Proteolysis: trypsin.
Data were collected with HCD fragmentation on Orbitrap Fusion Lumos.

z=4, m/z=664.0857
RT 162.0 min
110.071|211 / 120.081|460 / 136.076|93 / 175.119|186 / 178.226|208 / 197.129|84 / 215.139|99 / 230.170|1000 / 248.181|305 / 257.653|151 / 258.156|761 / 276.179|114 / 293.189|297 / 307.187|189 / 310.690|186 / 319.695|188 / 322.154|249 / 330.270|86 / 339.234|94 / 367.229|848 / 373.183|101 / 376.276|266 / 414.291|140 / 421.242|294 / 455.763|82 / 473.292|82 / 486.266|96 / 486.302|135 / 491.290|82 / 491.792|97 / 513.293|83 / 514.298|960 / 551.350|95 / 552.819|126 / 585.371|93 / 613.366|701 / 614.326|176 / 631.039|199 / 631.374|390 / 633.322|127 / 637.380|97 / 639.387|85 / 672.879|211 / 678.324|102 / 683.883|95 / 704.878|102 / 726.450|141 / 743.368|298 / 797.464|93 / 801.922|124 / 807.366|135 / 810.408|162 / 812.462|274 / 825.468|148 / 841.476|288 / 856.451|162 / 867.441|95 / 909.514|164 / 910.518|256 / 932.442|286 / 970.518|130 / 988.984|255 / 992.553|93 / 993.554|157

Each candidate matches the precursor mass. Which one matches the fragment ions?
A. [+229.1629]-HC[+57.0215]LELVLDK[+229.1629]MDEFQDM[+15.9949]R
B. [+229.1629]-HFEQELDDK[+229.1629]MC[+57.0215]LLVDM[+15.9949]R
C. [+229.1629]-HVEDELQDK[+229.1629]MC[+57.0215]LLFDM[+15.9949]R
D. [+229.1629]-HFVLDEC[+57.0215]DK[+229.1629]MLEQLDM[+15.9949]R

D
Count of matched b and y ions: 3 for A, 5 for B, 4 for C and 16 for D.

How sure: almost certain, 99%
Interpreted peaks:
175.119,y1
322.154,y2
678.324,y5
807.366,y6
704.878,y9 2+
367.229,b1
514.298,b2
257.653,b2 2+
613.366,b3
307.187,b3 2+
726.450,b4
841.476,b5
421.242,b5 2+
970.518,b6
801.922,b9 2+
867.441,b10 2+
258.156,y2-CH4SO
373.183,y3-CH4SO
486.266,y4-CH4SO
614.326,y5-CH4SO
743.368,y6-CH4SO
856.451,y7-CH4SO
672.879,y9-CH4SO 2+
339.234,a1
486.302,a2
585.371,a3
473.292,internal-DK[+229.1629]
633.322,internal-C[+57.0215]DK[+229.1629]
110.071,imm(H)
120.081,imm(F)
230.170,intact tag